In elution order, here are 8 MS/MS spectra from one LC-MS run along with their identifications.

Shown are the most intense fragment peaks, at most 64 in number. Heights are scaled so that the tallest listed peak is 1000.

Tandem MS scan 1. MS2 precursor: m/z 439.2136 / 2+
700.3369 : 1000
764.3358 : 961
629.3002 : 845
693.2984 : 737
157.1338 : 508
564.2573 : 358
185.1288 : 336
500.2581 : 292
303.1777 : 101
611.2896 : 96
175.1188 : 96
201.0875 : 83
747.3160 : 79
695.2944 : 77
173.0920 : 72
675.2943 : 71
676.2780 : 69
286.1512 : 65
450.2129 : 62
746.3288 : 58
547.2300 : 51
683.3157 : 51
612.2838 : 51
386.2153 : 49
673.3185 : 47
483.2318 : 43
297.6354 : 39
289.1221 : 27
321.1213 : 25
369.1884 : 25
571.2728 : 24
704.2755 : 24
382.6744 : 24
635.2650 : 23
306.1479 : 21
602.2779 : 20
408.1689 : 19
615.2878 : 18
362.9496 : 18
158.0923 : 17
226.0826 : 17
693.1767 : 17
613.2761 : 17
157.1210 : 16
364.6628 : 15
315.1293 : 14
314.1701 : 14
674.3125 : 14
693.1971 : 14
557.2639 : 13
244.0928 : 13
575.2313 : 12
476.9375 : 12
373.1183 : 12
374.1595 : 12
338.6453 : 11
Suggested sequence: IAENM[Oxidation]QR (secure)
Error: +0.3 ppm
Ion assignments: a2 = 157.1338, y1-NH3 = 158.0923, internal-AE-CO = 173.0920, y1 = 175.1188, b2 = 185.1288, internal-AE = 201.0875, internal-EN-H2O = 226.0826, internal-EN = 244.0928, y2-NH3 = 286.1512, y2 = 303.1777, b3 = 314.1701, internal-AEN = 315.1293, y6-NH3 2+ = 374.1595, y6 2+ = 382.6744, y3-CH4SO = 386.2153, y3 = 450.2129, y4-CH4SO = 500.2581, y4-NH3 = 547.2300, y4 = 564.2573, y5-CH4SO = 629.3002, y5-H2O = 675.2943, y5-NH3 = 676.2780, y5 = 693.2984, y6-CH4SO = 700.3369, y6-H2O = 746.3288, y6-NH3 = 747.3160, y6 = 764.3358

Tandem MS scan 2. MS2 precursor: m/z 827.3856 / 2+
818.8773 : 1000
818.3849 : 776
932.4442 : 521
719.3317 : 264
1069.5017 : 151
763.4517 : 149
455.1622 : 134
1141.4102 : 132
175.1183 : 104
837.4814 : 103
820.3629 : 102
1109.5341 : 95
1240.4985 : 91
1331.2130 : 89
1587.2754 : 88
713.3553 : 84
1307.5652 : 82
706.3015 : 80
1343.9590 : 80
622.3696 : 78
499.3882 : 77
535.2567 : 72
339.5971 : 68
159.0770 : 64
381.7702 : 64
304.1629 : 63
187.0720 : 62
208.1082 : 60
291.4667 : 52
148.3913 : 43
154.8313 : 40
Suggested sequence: QPMDIHNVGTQEER (probable)
Error: -0.6 ppm
Ion assignments: internal-GT = 159.0770, y1 = 175.1183, b2-H2O = 208.1082, y2 = 304.1629, b4-NH3 = 455.1622, y9 2+ = 535.2567, y6 = 719.3317, y7 = 818.3849, precursor-NH3 2+ = 818.8773, y8 = 932.4442, y9 = 1069.5017

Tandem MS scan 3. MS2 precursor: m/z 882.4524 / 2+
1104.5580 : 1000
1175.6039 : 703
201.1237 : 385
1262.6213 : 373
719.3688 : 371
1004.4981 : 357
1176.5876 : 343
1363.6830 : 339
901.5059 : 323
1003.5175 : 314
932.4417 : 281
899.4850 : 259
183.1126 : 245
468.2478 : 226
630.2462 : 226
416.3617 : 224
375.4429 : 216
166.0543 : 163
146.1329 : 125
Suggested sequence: VTLSTSATANVENESLK (probable)
Error: -2.6 ppm
Ion assignments: b2-H2O = 183.1126, b2 = 201.1237, y6 = 719.3688, y9 = 1003.5175, y10 = 1104.5580, y11 = 1175.6039, y12 = 1262.6213, y13 = 1363.6830

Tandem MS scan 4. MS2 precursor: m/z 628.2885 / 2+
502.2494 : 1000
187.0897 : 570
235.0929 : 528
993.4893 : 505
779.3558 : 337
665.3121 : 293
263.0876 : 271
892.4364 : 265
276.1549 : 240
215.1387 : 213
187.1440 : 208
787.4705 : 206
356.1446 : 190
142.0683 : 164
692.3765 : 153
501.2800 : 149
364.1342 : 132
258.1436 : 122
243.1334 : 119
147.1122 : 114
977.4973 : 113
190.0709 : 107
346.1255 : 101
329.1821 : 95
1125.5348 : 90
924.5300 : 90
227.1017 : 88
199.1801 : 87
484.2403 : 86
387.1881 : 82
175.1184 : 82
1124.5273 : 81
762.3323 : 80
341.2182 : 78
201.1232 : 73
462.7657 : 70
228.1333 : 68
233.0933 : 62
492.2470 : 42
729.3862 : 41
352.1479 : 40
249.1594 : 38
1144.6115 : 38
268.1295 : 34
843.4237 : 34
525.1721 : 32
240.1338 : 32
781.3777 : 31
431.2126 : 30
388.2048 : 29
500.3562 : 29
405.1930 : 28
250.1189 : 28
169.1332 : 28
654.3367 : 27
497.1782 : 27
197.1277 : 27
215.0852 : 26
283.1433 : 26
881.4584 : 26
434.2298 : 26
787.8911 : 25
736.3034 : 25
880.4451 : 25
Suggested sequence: MMTLNYPEEK (secure)
Error: +0.0 ppm
Ion assignments: y1 = 147.1122, internal-TL-CO = 187.1440, internal-TL-H2O = 197.1277, internal-MT-H2O = 215.0852, internal-TL = 215.1387, internal-PE = 227.1017, internal-LN = 228.1333, internal-MT = 233.0933, a2 = 235.0929, y2-H2O = 258.1436, b2 = 263.0876, y2 = 276.1549, internal-TLN = 329.1821, b3-H2O = 346.1255, internal-PEE = 356.1446, b3 = 364.1342, y3-H2O = 387.1881, y3 = 405.1930, y4-H2O = 484.2403, internal-TLNY = 492.2470, y4 = 502.2494, y5 = 665.3121, y6-NH3 = 762.3323, y6 = 779.3558, y7 = 892.4364, y8 = 993.4893, y9 = 1124.5273, y9 13C = 1125.5348

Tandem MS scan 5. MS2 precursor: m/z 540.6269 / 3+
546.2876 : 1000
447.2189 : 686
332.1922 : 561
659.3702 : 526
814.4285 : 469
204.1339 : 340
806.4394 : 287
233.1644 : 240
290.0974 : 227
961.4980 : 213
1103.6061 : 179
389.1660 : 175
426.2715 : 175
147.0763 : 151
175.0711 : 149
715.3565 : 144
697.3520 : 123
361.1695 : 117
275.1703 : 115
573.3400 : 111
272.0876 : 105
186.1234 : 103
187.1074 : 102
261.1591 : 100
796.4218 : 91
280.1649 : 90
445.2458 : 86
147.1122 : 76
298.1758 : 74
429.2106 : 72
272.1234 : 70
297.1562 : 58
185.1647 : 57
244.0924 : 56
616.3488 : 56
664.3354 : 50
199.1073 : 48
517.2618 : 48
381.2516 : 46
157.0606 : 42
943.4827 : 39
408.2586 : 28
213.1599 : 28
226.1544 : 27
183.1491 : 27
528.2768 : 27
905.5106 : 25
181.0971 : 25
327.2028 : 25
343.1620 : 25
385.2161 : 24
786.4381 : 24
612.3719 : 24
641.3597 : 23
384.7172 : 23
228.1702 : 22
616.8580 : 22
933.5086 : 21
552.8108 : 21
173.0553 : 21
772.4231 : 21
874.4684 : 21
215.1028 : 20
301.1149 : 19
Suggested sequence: SSDVKPTVFLVDGAGK (secure)
Error: +1.4 ppm
Ion assignments: a2 = 147.0763, y1 = 147.1122, b2-H2O = 157.0606, internal-DG = 173.0553, b2 = 175.0711, internal-PT-H2O = 181.0971, internal-LV-CO = 185.1647, y2-H2O = 186.1234, y2-NH3 = 187.1074, internal-PT = 199.1073, y2 = 204.1339, internal-LV = 213.1599, internal-DV = 215.1028, internal-KP = 226.1544, internal-VK = 228.1702, internal-FL-CO = 233.1644, internal-DGA = 244.0924, internal-FL = 261.1591, b3-H2O = 272.0876, internal-VDG = 272.1234, y3 = 275.1703, internal-PTV-H2O = 280.1649, b3 = 290.0974, internal-PTV = 298.1758, internal-DGAG = 301.1149, internal-KPT = 327.2028, y4 = 332.1922, internal-VDGA = 343.1620, a4 = 361.1695, b4 = 389.1660, internal-VKPT = 426.2715, y5-H2O = 429.2106, internal-PTVF = 445.2458, y5 = 447.2189, b5 = 517.2618, y6-H2O = 528.2768, y6 = 546.2876, y12 2+ = 616.3488, y7-H2O = 641.3597, y7 = 659.3702, b7-H2O = 697.3520, b7 = 715.3565, a8 = 786.4381, b8-H2O = 796.4218, y8 = 806.4394, b8 = 814.4285, y9 = 905.5106, a9 = 933.5086, b9-H2O = 943.4827, b9 = 961.4980, y11 = 1103.6061

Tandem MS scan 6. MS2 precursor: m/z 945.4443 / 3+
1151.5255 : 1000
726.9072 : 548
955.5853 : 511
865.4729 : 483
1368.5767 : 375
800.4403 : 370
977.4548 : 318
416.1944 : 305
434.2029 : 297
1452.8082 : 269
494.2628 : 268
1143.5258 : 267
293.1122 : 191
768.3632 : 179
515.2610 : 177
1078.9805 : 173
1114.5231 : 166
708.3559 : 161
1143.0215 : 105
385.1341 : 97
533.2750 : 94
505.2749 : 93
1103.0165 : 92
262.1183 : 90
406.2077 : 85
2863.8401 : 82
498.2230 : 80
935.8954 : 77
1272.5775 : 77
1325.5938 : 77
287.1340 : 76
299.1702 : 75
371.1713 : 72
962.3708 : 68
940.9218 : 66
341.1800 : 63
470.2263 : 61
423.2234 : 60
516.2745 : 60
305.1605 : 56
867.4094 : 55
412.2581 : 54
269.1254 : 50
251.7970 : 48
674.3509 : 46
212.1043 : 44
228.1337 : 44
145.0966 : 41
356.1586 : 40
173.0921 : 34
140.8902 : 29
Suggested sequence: TAGGFVPGGGSLHNFYSAHGPDVDAFEK (probable)
Error: +0.5 ppm
Ion assignments: a2 = 145.0966, b2 = 173.0921, b3-H2O = 212.1043, internal-NF = 262.1183, b4-H2O = 269.1254, b4 = 287.1340, internal-PGGGS = 356.1586, a5 = 406.2077, b5-H2O = 416.1944, y3 = 423.2234, b5 = 434.2029, y4 = 494.2628, internal-PDVDA = 498.2230, a6 = 505.2749, b6-H2O = 515.2610, b6 = 533.2750, y6 = 708.3559, y9 = 977.4548, y21 2+ = 1103.0165, y10 = 1114.5231, y22-NH3 2+ = 1143.0215, y22-NH3 2+ 13C = 1143.5258, y22 2+ = 1151.5255, y12 = 1272.5775

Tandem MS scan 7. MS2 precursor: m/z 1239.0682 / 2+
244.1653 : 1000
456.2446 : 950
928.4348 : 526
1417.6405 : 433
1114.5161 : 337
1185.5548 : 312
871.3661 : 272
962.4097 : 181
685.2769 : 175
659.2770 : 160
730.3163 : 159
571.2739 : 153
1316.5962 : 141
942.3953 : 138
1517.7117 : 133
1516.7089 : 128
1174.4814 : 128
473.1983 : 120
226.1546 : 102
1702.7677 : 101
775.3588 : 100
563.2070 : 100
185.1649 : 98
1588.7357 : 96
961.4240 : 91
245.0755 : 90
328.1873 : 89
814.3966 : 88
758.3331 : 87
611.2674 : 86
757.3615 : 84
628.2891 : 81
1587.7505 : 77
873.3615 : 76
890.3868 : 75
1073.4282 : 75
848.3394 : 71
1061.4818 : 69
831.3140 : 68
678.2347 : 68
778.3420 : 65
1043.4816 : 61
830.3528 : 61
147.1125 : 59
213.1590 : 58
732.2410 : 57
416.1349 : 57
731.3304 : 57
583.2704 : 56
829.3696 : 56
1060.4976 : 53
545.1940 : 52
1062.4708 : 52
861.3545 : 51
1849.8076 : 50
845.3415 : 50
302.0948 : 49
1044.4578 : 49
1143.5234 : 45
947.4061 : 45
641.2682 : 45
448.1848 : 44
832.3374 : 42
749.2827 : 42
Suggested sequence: LVDEGNFDAVTMAWGGGSVDPDPK (secure)
Error: +0.1 ppm
Ion assignments: y1 = 147.1125, a2 = 185.1649, b2 = 213.1590, y2-H2O = 226.1546, y2 = 244.1653, internal-DE = 245.0755, b3 = 328.1873, internal-EGNF = 448.1848, y4 = 456.2446, y5 = 571.2739, b6-NH3 = 611.2674, b6 = 628.2891, y7 = 757.3615, b7-NH3 = 758.3331, b7 = 775.3588, y8 = 814.3966, b8-NH3 = 873.3615, b8 = 890.3868, y10 = 928.4348, b9 = 961.4240, b10-NH3 = 1043.4816, b10 = 1060.4976, y11 = 1114.5161, b11-H2O = 1143.5234, y12 = 1185.5548, y13 = 1316.5962, y14 = 1417.6405, y15 = 1516.7089, y15 13C = 1517.7117, y16 = 1587.7505, y17 = 1702.7677

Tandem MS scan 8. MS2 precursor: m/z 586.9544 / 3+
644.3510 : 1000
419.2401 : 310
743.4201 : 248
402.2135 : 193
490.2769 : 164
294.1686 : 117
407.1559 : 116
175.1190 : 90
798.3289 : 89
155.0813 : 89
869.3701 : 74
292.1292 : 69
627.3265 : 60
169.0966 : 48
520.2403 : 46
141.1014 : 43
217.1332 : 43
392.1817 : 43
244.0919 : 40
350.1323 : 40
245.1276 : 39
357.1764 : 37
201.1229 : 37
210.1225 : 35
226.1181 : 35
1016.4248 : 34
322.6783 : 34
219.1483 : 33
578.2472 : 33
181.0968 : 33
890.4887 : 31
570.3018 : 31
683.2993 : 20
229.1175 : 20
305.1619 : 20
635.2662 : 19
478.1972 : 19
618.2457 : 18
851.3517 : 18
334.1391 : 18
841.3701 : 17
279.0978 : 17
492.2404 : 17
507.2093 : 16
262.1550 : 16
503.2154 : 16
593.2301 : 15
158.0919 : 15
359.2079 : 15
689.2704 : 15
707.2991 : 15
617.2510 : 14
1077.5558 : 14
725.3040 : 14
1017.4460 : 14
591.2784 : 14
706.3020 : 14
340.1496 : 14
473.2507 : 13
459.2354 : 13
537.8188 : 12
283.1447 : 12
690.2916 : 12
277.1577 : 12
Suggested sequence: YQDLYDAFVGPAPFR (secure)
Error: +0.0 ppm
Ion assignments: internal-PA-CO = 141.1014, internal-GP = 155.0813, y1-NH3 = 158.0919, internal-PA = 169.0966, y1 = 175.1190, internal-DL-CO = 201.1229, y3 2+ = 210.1225, internal-PF-CO = 217.1332, internal-GPA = 226.1181, internal-DL = 229.1175, internal-QD = 244.0919, internal-PF = 245.1276, internal-YD = 279.0978, b2 = 292.1292, y5 2+ = 294.1686, y2-NH3 = 305.1619, y6 2+ = 322.6783, internal-DAF = 334.1391, internal-YDA = 350.1323, internal-QDL = 357.1764, internal-DLY = 392.1817, y3-NH3 = 402.2135, b3 = 407.1559, y3 = 419.2401, y4-NH3 = 473.2507, y4 = 490.2769, b4-NH3 = 503.2154, internal-DLYD = 507.2093, b4 = 520.2403, y5-NH3 = 570.3018, y6-NH3 = 627.3265, y6 = 644.3510, b5 = 683.2993, y7 = 743.4201, b6 = 798.3289, a7 = 841.3701, b7-H2O = 851.3517, b7 = 869.3701, y8 = 890.4887

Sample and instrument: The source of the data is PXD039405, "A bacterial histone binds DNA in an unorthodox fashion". Experimental condition: organism: Bdellovibrio bacteriovorus; material: cells; extract: whole cell extract; method: Q Exactive, HCD, 120 min gradient. The proteins underwent trypsin digestion. Peptide fragmentation: HCD.